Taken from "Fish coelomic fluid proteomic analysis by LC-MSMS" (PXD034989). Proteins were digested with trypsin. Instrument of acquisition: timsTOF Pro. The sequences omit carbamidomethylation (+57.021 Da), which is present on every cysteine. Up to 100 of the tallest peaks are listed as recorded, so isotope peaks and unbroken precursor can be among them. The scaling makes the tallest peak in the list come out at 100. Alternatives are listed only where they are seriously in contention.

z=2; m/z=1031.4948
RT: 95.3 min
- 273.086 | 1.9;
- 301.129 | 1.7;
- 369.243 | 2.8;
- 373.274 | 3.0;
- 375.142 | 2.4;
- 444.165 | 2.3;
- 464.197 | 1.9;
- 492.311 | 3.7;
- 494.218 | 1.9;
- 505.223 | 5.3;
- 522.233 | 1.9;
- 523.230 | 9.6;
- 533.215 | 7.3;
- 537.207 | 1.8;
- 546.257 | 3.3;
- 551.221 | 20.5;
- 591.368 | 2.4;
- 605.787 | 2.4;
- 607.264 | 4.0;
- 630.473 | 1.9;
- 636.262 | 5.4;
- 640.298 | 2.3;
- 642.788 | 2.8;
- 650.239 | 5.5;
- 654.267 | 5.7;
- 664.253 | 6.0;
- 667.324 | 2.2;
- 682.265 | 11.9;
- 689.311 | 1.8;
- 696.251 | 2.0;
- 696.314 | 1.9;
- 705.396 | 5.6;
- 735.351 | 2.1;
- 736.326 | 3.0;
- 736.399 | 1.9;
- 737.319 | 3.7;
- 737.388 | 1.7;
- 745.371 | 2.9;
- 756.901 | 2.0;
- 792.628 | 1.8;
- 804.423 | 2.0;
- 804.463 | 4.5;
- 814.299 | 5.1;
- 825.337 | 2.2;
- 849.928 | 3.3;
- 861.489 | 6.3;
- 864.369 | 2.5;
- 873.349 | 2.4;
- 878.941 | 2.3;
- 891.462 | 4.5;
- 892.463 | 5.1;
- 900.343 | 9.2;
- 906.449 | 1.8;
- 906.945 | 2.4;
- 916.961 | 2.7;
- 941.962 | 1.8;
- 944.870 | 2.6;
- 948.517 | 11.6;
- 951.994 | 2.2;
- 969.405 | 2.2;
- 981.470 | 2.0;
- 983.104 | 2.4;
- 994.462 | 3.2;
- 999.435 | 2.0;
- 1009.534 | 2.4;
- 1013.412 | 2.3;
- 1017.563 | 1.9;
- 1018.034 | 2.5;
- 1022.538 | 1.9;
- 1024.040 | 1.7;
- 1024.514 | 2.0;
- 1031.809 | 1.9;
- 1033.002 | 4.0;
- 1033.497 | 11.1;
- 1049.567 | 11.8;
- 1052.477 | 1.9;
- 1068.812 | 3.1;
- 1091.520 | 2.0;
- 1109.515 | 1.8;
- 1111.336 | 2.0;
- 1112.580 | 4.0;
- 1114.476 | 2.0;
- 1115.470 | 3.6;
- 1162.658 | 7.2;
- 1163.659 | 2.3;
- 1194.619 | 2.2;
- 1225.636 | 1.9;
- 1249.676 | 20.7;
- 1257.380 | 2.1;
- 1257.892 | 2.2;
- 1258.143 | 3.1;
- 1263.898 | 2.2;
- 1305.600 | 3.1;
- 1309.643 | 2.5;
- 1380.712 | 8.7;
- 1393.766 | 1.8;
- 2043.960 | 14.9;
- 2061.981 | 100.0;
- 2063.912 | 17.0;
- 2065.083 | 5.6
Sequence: SYGGWMMSLTSGVNSMLLK
Est. probability: 99%
Also possible: n/a
Mods: none; Monoisotopic mass: 2060.9733 Da; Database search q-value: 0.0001; Protein match: Heme-binding protein 1 (LOC115170880, A0A673XAC0); Precursor neutral mass: 2060.975 Da; Stretches of unproven order: S1-Y2, G3-W5, N14-M16, L17-K19
Labelled peaks: 373.274 -> y3, 705.396 -> y6, 804.463 -> y7, 861.489 -> y8, 948.517 -> y9, 1049.567 -> y10, 1162.658 -> y11, 1249.676 -> y12, 1380.712 -> y13, 906.449 -> y17^2, 551.221 -> b5, 682.265 -> b6, 900.343 -> b8, 1013.412 -> b9, 1114.476 -> b10, 533.215 -> b5-H2O, 664.253 -> b6-H2O, 523.230 -> a5, 654.267 -> a6, 2061.981 -> precursor, 301.129 -> GGW internal, 906.945 -> y17^2+i, 1163.659 -> y11+i